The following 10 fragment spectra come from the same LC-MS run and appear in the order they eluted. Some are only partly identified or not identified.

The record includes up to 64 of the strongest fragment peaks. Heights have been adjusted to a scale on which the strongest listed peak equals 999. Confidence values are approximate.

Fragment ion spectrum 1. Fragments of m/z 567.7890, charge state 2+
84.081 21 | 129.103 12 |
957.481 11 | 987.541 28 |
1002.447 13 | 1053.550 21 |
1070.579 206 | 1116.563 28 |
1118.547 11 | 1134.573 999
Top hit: RLTEANQRM(+15.99) [0.60]
Explained peaks:
84.081 21 = ? | 129.103 12 = ? |
957.481 11 = ? | 987.541 28 = ? |
1002.447 13 = ? | 1053.550 21 = ? |
1070.579 206 = ? | 1116.563 28 = ? |
1118.547 11 = ? | 1134.573 999 = precursor

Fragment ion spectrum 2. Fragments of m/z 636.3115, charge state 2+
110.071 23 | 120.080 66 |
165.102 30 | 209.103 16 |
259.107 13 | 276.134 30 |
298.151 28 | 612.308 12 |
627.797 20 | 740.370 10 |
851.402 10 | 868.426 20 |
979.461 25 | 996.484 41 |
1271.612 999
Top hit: FQQQQNSIHAA [0.99]
Modifications: none
Theoretical neutral mass: 1270.6054 Da
Explained peaks:
110.071 23 = imm H | 120.080 66 = imm F |
165.102 30 = ? | 209.103 16 = ? |
259.107 13 = b2-NH3 | 276.134 30 = b2 |
298.151 28 = y3 | 612.308 12 = y6 |
627.797 20 = precursor-NH3++ | 740.370 10 = y7 |
851.402 10 = y8-NH3 | 868.426 20 = y8 |
979.461 25 = y9-NH3 | 996.484 41 = y9 |
1271.612 999 = precursor

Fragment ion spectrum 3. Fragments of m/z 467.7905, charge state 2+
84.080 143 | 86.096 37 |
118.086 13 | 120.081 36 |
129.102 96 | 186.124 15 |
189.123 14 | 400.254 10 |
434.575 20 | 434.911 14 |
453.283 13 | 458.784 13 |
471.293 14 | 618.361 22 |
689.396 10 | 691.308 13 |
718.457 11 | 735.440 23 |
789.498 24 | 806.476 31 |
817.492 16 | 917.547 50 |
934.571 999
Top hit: KATGKLFAV [0.90]
Modifications: none
Theoretical neutral mass: 933.5648 Da
Explained peaks:
84.080 143 = imm K-NH3 | 86.096 37 = imm L/I |
118.086 13 = y1 | 120.081 36 = imm F |
129.102 96 = ? | 186.124 15 = ? |
189.123 14 = y2 | 400.254 10 = ? |
434.575 20 = ? | 434.911 14 = ? |
453.283 13 = ? | 458.784 13 = precursor-H2O++ |
471.293 14 = ? | 618.361 22 = ? |
689.396 10 = ? | 691.308 13 = ? |
718.457 11 = ? | 735.440 23 = y7 |
789.498 24 = a8 | 806.476 31 = y8 |
817.492 16 = b8 | 917.547 50 = ? |
934.571 999 = precursor

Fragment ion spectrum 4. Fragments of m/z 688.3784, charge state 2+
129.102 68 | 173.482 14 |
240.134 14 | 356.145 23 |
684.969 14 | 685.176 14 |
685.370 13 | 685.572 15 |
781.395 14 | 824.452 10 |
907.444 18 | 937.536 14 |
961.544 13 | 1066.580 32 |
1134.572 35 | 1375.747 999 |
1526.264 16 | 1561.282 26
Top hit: KILNPEEIEKY [0.90]
Modifications: none
Theoretical neutral mass: 1374.7395 Da
Explained peaks:
129.102 68 = ? | 173.482 14 = ? |
240.134 14 = ? | 356.145 23 = ? |
684.969 14 = ? | 685.176 14 = ? |
685.370 13 = ? | 685.572 15 = ? |
781.395 14 = ? | 824.452 10 = b7 |
907.444 18 = y7 | 937.536 14 = b8 |
961.544 13 = ? | 1066.580 32 = b9 |
1134.572 35 = y9 | 1375.747 999 = precursor |
1526.264 16 = ? | 1561.282 26 = ?

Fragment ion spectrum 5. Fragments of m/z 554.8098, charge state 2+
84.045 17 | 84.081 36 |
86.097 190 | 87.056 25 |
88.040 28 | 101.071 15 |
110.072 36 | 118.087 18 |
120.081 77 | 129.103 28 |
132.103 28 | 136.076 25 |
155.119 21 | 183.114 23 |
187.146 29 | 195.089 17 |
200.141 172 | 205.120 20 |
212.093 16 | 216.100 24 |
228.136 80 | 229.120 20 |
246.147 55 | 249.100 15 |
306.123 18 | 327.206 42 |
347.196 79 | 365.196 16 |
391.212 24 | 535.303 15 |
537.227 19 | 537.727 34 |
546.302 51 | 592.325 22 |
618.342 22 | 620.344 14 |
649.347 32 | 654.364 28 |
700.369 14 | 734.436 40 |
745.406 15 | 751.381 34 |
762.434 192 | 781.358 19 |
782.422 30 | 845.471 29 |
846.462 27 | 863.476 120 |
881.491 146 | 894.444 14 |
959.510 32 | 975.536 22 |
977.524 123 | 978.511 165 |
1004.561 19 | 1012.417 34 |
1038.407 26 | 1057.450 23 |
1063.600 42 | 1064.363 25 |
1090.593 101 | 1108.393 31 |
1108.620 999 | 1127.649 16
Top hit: NLVQHGITNL [0.99]
Modifications: none
Theoretical neutral mass: 1107.6037 Da
Explained peaks:
84.045 17 = imm Q-NH3 | 84.081 36 = ? |
86.097 190 = imm L/I | 87.056 25 = a1 |
88.040 28 = ? | 101.071 15 = imm Q |
110.072 36 = imm H | 118.087 18 = ? |
120.081 77 = ? | 129.103 28 = ? |
132.103 28 = y1 | 136.076 25 = ? |
155.119 21 = ? | 183.114 23 = ? |
187.146 29 = ? | 195.089 17 = int HG |
200.141 172 = a2 | 205.120 20 = ? |
212.093 16 = ? | 216.100 24 = int TN |
228.136 80 = b2 | 229.120 20 = y2-NH3 |
246.147 55 = y2 | 249.100 15 = ? |
306.123 18 = ? | 327.206 42 = b3 |
347.196 79 = y3 | 365.196 16 = int VQH |
391.212 24 = ? | 535.303 15 = ? |
537.227 19 = ? | 537.727 34 = ? |
546.302 51 = precursor-NH3++ | 592.325 22 = b5 |
618.342 22 = ? | 620.344 14 = ? |
649.347 32 = b6 | 654.364 28 = y6 |
700.369 14 = ? | 734.436 40 = a7 |
745.406 15 = b7-NH3 | 751.381 34 = ? |
762.434 192 = b7 | 781.358 19 = ? |
782.422 30 = y7 | 845.471 29 = b8-H2O |
846.462 27 = ? | 863.476 120 = b8 |
881.491 146 = y8 | 894.444 14 = ? |
959.510 32 = b9-H2O | 975.536 22 = ? |
977.524 123 = b9 | 978.511 165 = ? |
1004.561 19 = ? | 1012.417 34 = ? |
1038.407 26 = ? | 1057.450 23 = ? |
1063.600 42 = ? | 1064.363 25 = ? |
1090.593 101 = ? | 1108.393 31 = ? |
1108.620 999 = precursor | 1127.649 16 = ?

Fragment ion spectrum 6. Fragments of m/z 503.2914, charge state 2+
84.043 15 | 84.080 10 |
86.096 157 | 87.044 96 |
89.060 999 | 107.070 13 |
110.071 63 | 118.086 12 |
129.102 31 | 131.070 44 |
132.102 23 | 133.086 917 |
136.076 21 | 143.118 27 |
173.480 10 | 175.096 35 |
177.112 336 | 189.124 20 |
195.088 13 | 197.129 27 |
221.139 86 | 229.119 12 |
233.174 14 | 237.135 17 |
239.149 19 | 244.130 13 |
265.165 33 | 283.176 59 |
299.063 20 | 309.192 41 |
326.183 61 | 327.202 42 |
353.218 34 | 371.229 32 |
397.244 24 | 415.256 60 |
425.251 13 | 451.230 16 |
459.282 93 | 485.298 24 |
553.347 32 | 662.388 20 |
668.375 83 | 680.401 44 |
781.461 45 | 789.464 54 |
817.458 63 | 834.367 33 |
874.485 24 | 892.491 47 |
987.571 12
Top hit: (-17.03)-QLLDKVHGL [0.99]
Modifications: cyclisation to pyroglutamate on the N-terminus
Theoretical neutral mass: 1004.5655 Da
Explained peaks:
84.043 15 = a1 | 84.080 10 = imm K-NH3 |
86.096 157 = imm L/I | 87.044 96 = ? |
89.060 999 = ? | 107.070 13 = ? |
110.071 63 = imm H | 118.086 12 = ? |
129.102 31 = ? | 131.070 44 = ? |
132.102 23 = y1 | 133.086 917 = ? |
136.076 21 = ? | 143.118 27 = ? |
173.480 10 = ? | 175.096 35 = ? |
177.112 336 = ? | 189.124 20 = y2 |
195.088 13 = ? | 197.129 27 = a2 |
221.139 86 = ? | 229.119 12 = ? |
233.174 14 = ? | 237.135 17 = ? |
239.149 19 = ? | 244.130 13 = ? |
265.165 33 = ? | 283.176 59 = ? |
299.063 20 = ? | 309.192 41 = ? |
326.183 61 = y3 | 327.202 42 = ? |
353.218 34 = ? | 371.229 32 = ? |
397.244 24 = ? | 415.256 60 = ? |
425.251 13 = y4 | 451.230 16 = ? |
459.282 93 = ? | 485.298 24 = ? |
553.347 32 = y5 | 662.388 20 = b6-H2O |
668.375 83 = y6 | 680.401 44 = b6 |
781.461 45 = y7 | 789.464 54 = a7 |
817.458 63 = b7 | 834.367 33 = ? |
874.485 24 = b8 | 892.491 47 = ? |
987.571 12 = ?

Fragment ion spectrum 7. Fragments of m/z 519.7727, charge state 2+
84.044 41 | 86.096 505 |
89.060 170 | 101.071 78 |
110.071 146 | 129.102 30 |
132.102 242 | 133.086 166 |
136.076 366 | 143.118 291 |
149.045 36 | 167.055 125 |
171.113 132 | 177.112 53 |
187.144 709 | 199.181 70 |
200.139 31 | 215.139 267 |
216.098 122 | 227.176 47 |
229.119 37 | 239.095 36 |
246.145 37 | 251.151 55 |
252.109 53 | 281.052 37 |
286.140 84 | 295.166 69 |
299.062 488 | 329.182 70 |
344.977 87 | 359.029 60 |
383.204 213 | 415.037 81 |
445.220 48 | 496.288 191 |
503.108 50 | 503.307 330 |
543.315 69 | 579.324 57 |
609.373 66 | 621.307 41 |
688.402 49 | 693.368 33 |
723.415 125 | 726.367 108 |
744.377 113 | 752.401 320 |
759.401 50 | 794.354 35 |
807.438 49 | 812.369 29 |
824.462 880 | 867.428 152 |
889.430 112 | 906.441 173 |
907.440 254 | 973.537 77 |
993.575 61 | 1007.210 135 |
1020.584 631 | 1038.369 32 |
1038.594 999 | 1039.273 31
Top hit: ILASEETYL [0.90]
Modifications: none
Theoretical neutral mass: 1037.5281 Da
Explained peaks:
84.044 41 = imm E-H2O | 86.096 505 = imm L/I |
89.060 170 = ? | 101.071 78 = ? |
110.071 146 = ? | 129.102 30 = ? |
132.102 242 = y1 | 133.086 166 = ? |
136.076 366 = imm Y | 143.118 291 = ? |
149.045 36 = ? | 167.055 125 = ? |
171.113 132 = ? | 177.112 53 = ? |
187.144 709 = ? | 199.181 70 = a2 |
200.139 31 = ? | 215.139 267 = ? |
216.098 122 = ? | 227.176 47 = b2 |
229.119 37 = ? | 239.095 36 = ? |
246.145 37 = ? | 251.151 55 = ? |
252.109 53 = ? | 281.052 37 = ? |
286.140 84 = ? | 295.166 69 = y2 |
299.062 488 = ? | 329.182 70 = ? |
344.977 87 = ? | 359.029 60 = ? |
383.204 213 = ? | 415.037 81 = ? |
445.220 48 = ? | 496.288 191 = ? |
503.108 50 = ? | 503.307 330 = ? |
543.315 69 = ? | 579.324 57 = ? |
609.373 66 = ? | 621.307 41 = ? |
688.402 49 = ? | 693.368 33 = ? |
723.415 125 = ? | 726.367 108 = b7-H2O |
744.377 113 = b7 | 752.401 320 = ? |
759.401 50 = ? | 794.354 35 = y7-H2O |
807.438 49 = ? | 812.369 29 = y7 |
824.462 880 = ? | 867.428 152 = ? |
889.430 112 = b8-H2O | 906.441 173 = ? |
907.440 254 = b8 | 973.537 77 = ? |
993.575 61 = ? | 1007.210 135 = ? |
1020.584 631 = ? | 1038.369 32 = ? |
1038.594 999 = ? | 1039.273 31 = ?
Likely also present: TLTNIIHNL (2+, m/z 519.80): b2 215.14, y2 246.15, y3 383.20, y4 496.29, b5 543.32, y5 609.37, y6 723.42, y7 824.46

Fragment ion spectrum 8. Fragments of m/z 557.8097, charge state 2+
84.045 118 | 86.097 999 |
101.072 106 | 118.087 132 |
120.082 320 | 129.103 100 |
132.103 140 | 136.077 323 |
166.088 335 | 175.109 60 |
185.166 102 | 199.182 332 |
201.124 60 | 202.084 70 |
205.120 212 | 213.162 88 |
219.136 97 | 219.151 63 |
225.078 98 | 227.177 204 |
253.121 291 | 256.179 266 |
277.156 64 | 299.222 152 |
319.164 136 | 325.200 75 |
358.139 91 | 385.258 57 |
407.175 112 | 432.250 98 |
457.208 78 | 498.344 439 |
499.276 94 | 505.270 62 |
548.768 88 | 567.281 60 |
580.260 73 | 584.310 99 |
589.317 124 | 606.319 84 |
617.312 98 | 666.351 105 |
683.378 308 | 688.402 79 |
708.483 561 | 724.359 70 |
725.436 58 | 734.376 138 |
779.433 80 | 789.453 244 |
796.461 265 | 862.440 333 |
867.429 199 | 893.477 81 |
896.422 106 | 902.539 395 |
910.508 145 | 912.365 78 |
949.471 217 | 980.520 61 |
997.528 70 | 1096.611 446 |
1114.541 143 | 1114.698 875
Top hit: LLDNQVINSV [0.99]
Modifications: none
Theoretical neutral mass: 1113.6030 Da
Explained peaks:
84.045 118 = imm Q-NH3 | 86.097 999 = imm L/I |
101.072 106 = imm Q | 118.087 132 = y1 |
120.082 320 = ? | 129.103 100 = ? |
132.103 140 = ? | 136.077 323 = ? |
166.088 335 = ? | 175.109 60 = ? |
185.166 102 = ? | 199.182 332 = a2 |
201.124 60 = ? | 202.084 70 = ? |
205.120 212 = y2 | 213.162 88 = ? |
219.136 97 = ? | 219.151 63 = ? |
225.078 98 = ? | 227.177 204 = b2 |
253.121 291 = ? | 256.179 266 = ? |
277.156 64 = ? | 299.222 152 = ? |
319.164 136 = y3 | 325.200 75 = ? |
358.139 91 = int DNQ | 385.258 57 = ? |
407.175 112 = ? | 432.250 98 = y4 |
457.208 78 = int DNQV | 498.344 439 = ? |
499.276 94 = ? | 505.270 62 = ? |
548.768 88 = ? | 567.281 60 = b5-NH3 |
580.260 73 = ? | 584.310 99 = b5 |
589.317 124 = ? | 606.319 84 = ? |
617.312 98 = ? | 666.351 105 = b6-NH3 |
683.378 308 = b6 | 688.402 79 = ? |
708.483 561 = ? | 724.359 70 = ? |
725.436 58 = ? | 734.376 138 = ? |
779.433 80 = b7-NH3 | 789.453 244 = ? |
796.461 265 = b7 | 862.440 333 = ? |
867.429 199 = ? | 893.477 81 = b8-NH3 |
896.422 106 = ? | 902.539 395 = ? |
910.508 145 = b8 | 912.365 78 = ? |
949.471 217 = ? | 980.520 61 = b9-NH3 |
997.528 70 = ? | 1096.611 446 = ? |
1114.541 143 = ? | 1114.698 875 = ?
Likely also present: LLYDTQQSF (2+, m/z 557.78): y1 166.09, y2 253.12, b4 505.27, b5 606.32, b6 734.38, b7 862.44, b8 949.47

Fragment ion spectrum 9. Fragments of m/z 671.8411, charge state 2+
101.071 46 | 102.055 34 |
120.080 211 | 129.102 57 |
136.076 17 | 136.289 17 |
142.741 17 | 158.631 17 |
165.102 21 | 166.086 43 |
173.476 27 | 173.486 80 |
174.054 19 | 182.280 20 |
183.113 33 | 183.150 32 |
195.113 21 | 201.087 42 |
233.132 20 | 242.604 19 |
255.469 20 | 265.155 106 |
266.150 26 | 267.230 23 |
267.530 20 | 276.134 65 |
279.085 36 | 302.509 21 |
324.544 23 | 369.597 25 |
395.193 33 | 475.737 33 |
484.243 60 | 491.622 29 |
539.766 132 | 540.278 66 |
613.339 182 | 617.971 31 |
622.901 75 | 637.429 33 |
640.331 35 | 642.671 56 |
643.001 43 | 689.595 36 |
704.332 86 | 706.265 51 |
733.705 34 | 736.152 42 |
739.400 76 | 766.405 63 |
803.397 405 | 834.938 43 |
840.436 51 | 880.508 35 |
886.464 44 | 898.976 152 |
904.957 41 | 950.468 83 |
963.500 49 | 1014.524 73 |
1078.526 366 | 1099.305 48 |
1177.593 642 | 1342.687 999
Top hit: KM(+15.99)LDEAVFQVF [0.99]
Modifications: oxidation on M2
Theoretical neutral mass: 1341.6639 Da
Explained peaks:
101.071 46 = imm Q | 102.055 34 = imm E |
120.080 211 = imm F | 129.102 57 = ? |
136.076 17 = ? | 136.289 17 = ? |
142.741 17 = ? | 158.631 17 = ? |
165.102 21 = ? | 166.086 43 = y1 |
173.476 27 = ? | 173.486 80 = ? |
174.054 19 = ? | 182.280 20 = ? |
183.113 33 = ? | 183.150 32 = ? |
195.113 21 = ? | 201.087 42 = int EA |
233.132 20 = ? | 242.604 19 = ? |
255.469 20 = ? | 265.155 106 = y2 |
266.150 26 = ? | 267.230 23 = ? |
267.530 20 = ? | 276.134 65 = b2 |
279.085 36 = ? | 302.509 21 = ? |
324.544 23 = ? | 369.597 25 = ? |
395.193 33 = ? | 475.737 33 = b8++ |
484.243 60 = ? | 491.622 29 = ? |
539.766 132 = b9++ | 540.278 66 = y4 |
613.339 182 = ? | 617.971 31 = ? |
622.901 75 = ? | 637.429 33 = ? |
640.331 35 = b6-CH4SO | 642.671 56 = ? |
643.001 43 = ? | 689.595 36 = ? |
704.332 86 = b6 | 706.265 51 = ? |
733.705 34 = ? | 736.152 42 = ? |
739.400 76 = b7-CH4SO | 766.405 63 = ? |
803.397 405 = b7 | 834.938 43 = ? |
840.436 51 = ? | 880.508 35 = ? |
886.464 44 = b8-CH4SO | 898.976 152 = ? |
904.957 41 = ? | 950.468 83 = b8 |
963.500 49 = ? | 1014.524 73 = b9-CH4SO |
1078.526 366 = b9 | 1099.305 48 = ? |
1177.593 642 = b10 | 1342.687 999 = ?

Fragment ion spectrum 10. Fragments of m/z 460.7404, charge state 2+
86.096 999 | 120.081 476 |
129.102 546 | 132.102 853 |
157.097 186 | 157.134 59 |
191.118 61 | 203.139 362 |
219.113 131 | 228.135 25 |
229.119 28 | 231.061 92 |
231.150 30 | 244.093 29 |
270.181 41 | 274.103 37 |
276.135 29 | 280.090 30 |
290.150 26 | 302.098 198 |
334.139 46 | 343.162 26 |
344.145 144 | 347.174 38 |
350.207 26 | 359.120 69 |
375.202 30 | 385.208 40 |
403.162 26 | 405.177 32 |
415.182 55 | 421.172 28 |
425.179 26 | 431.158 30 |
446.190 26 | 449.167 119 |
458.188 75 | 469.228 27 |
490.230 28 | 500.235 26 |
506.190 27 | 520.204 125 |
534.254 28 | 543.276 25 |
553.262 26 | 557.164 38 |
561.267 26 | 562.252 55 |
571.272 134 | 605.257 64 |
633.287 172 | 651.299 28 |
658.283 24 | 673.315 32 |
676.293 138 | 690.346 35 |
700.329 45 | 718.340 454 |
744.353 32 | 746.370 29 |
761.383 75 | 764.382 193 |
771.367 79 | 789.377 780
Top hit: GVIDDAFAL [0.99]
Modifications: none
Theoretical neutral mass: 919.4651 Da
Explained peaks:
86.096 999 = imm L/I | 120.081 476 = imm F |
129.102 546 = a2 | 132.102 853 = y1 |
157.097 186 = b2 | 157.134 59 = ? |
191.118 61 = int AF-CO | 203.139 362 = y2 |
219.113 131 = int AF | 228.135 25 = ? |
229.119 28 = int ID | 231.061 92 = int DD |
231.150 30 = ? | 244.093 29 = ? |
270.181 41 = b3 | 274.103 37 = ? |
276.135 29 = ? | 280.090 30 = ? |
290.150 26 = int AFA | 302.098 198 = int DDA |
334.139 46 = int DAF | 343.162 26 = ? |
344.145 144 = int IDD | 347.174 38 = ? |
350.207 26 = y3 | 359.120 69 = ? |
375.202 30 = ? | 385.208 40 = b4 |
403.162 26 = ? | 405.177 32 = int DAFA |
415.182 55 = int IDDA | 421.172 28 = ? |
425.179 26 = ? | 431.158 30 = ? |
446.190 26 = ? | 449.167 119 = int DDAF |
458.188 75 = ? | 469.228 27 = ? |
490.230 28 = ? | 500.235 26 = b5 |
506.190 27 = ? | 520.204 125 = ? |
534.254 28 = ? | 543.276 25 = a6 |
553.262 26 = b6-H2O | 557.164 38 = ? |
561.267 26 = ? | 562.252 55 = ? |
571.272 134 = b6 | 605.257 64 = ? |
633.287 172 = y6-H2O | 651.299 28 = y6 |
658.283 24 = ? | 673.315 32 = ? |
676.293 138 = ? | 690.346 35 = a7 |
700.329 45 = b7-H2O | 718.340 454 = b7 |
744.353 32 = ? | 746.370 29 = y7-H2O |
761.383 75 = a8 | 764.382 193 = y7 |
771.367 79 = b8-H2O | 789.377 780 = b8

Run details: Organism(s): Homo sapiens. Conditions of this sample: run type: fraction series; strain: SK-N-MC expressing HLA-A*02:01; material: cells; health: Ewing sarcoma; treatment: untreated; extract: HLA class I peptides (bb7.2 immunoprecipitation); fraction: 10. The peptides were measured without protease digestion. Which instrument? Orbitrap Fusion.